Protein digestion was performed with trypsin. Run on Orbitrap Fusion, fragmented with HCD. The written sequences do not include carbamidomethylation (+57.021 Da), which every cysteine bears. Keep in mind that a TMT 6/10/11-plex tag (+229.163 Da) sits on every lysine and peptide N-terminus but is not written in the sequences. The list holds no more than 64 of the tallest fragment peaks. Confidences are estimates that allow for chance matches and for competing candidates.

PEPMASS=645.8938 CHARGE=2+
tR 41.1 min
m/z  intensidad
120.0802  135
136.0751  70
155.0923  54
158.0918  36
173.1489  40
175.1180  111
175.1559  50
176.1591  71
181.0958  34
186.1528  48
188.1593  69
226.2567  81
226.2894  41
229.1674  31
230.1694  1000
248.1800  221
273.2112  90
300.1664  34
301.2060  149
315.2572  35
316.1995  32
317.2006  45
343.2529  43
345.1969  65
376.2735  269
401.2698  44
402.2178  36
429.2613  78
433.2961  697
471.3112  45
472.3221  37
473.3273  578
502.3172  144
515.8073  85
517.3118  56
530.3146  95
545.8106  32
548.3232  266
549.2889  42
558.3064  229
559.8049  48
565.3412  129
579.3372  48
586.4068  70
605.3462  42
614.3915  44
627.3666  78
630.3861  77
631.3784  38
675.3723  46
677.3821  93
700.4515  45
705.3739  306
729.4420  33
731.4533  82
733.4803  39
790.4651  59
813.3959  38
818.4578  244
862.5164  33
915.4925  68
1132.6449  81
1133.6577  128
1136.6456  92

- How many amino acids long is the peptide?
  The peptide has 7 residues.

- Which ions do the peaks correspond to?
  120.0802 -> imm. F; 230.1694 -> cleaved tag; 273.2112 -> a1; 301.2060 -> b1; 376.2735 -> y1; 401.2698 -> a2; 429.2613 -> b2; 473.3273 -> y2; 530.3146 -> a3; 558.3064 -> b3; 586.4068 -> y3; 677.3821 -> a4; 705.3739 -> b4; 733.4803 -> y4; 790.4651 -> a5; 818.4578 -> b5; 862.5164 -> y5

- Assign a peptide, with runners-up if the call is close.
  AQEFLPK
Est. probability: 99%

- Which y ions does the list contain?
  y1, y2, y3, y4 and y5.

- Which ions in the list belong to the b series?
  b1, b2, b3, b4 and b5.

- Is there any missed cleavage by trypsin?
  Zero missed sites.

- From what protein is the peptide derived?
  MAX gene-associated protein (MGA, Q8IWI9), residues 2739 to 2745.